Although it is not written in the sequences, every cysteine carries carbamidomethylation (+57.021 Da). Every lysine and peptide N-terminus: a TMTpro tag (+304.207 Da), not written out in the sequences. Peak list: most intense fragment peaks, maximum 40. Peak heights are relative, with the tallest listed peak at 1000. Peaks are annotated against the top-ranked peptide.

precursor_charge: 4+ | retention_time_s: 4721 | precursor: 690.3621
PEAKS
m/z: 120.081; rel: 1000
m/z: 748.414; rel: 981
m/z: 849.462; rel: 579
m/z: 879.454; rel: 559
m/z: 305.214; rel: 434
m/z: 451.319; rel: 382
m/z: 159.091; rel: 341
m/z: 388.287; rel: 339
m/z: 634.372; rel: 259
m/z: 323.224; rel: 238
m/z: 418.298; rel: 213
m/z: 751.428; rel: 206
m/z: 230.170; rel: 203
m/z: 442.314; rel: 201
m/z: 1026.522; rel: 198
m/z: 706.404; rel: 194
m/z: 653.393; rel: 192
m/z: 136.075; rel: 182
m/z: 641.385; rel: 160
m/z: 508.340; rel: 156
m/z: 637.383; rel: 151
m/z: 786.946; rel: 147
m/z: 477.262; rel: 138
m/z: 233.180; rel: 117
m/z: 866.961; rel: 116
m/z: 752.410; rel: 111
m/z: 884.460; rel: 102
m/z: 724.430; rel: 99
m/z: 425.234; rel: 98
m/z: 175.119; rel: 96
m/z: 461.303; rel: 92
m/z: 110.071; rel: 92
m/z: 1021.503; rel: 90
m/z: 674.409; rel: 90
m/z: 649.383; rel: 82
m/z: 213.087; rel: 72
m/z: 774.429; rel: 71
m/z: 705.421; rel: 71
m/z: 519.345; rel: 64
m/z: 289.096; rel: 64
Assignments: 451.319 y1 +K | 508.340 y2 +G | 637.383 y3 +E | 752.410 y4 +D | 849.462 y5 +P | 425.234 y5^2 | 641.385 y6^2 +K | 751.428 y8^2 +GY | 786.946 y9^2 +A | 866.961 y10^2 +C | 418.298 b1 +I | 519.345 b2 +T | 634.372 b3 +D | 748.414 b4 +N | 879.454 b5 +M | 1026.522 b6 +F | 213.087 int. PD | 289.096 int. CAG | 653.393 int. GYK | 724.430 int. AGYK | 774.429 int. KPDE | 120.081 immonium F | 136.075 immonium Y | 305.214 whole tag
Sequence: ITDNMFCAGYKPDEGK - 99%
Chemical formula: C103[13C]21H195N23[15N]6O36S2
Precursor mass error: -3.4 ppm
Organism: Homo sapiens
Neutral mass: 2757.419 Da

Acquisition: The origin of the sample is Homo sapiens. Protease used: trypsin. The peptide ions were fragmented by HCD; the mass spectrometer was Orbitrap Exploris 480.